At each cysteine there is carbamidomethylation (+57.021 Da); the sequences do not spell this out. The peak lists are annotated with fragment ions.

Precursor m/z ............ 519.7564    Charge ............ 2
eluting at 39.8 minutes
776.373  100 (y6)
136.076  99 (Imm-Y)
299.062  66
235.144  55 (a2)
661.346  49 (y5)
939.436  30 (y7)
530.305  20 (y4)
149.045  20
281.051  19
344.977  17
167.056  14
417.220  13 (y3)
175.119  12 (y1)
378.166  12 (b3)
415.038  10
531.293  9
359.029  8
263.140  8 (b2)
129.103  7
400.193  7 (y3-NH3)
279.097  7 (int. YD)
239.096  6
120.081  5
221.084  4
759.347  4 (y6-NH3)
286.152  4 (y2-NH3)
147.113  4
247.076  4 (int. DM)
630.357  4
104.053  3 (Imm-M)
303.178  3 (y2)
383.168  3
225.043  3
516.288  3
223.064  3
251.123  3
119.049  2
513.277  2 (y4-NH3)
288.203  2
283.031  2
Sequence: VYDMLNQR
Reliability: 99%
Competing matches: nothing close
Modifications: none
Calculated mass: 1037.4964 Da
Explained intensity: 67%
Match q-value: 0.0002
Protein match: Tellurite associated resistance protein (CD630_16390, Q186J3)
Protein positions: 226-233
Taxon: Clostridioides difficile
Precursor neutral mass: 1037.498 Da

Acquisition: Organism(s): Clostridioides difficile 630. Conditions of this sample: strain: 630; material: spores; extract: total spore proteins, urea 8 M. Peptides were generated by digestion with trypsin. Instrument: Q Exactive HF, HCD.